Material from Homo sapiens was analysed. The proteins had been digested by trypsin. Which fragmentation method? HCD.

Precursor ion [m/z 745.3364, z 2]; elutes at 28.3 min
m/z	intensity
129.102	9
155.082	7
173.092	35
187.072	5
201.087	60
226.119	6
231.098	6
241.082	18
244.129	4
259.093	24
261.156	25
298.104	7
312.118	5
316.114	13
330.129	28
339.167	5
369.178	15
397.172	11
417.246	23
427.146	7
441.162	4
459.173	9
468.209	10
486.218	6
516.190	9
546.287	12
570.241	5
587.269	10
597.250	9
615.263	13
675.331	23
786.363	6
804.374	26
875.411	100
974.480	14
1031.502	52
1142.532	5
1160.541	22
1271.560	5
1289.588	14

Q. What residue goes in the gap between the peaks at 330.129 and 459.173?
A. The gap amounts to 129.044; the matching residue is glutamate (E) at residue mass 129.043.

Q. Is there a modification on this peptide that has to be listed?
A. No modifications to list.

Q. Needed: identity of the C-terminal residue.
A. K = lysine.

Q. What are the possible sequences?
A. AEEEGVAEEEGVNK
Conf.: 0.99

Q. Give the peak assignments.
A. 875.411 (y8); 201.087 (b2); 1031.502 (y10); 173.092 (a2); 330.129 (b3); 804.374 (y7); 261.156 (y2); 259.093 (EE internal); 417.246 (y4); 675.331 (y6); 1160.541 (y11); 241.082 (EE-H2O internal); 974.480 (y9); 1289.588 (y12); 615.263 (b6); 316.114 (EEG internal); 546.287 (y5); 587.269 (a6); 459.173 (b4); 597.250 (b6-H2O); 129.102 (y1-H2O); 516.190 (b5); 298.104 (EEG-H2O internal); 231.098 (EE-CO internal); 786.363 (y7-H2O); 312.118 (b3-H2O); 1142.532 (y11-H2O); 187.072 (EG internal); 441.162 (b4-H2O); 244.129 (y2-NH3)

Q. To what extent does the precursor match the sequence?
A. theoretical_mz=745.3363; error=+0.2 ppm.

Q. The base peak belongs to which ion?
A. Peak m/z 875.411 -> y8: the last 8 residues (AEEEGVNK), charge 1+.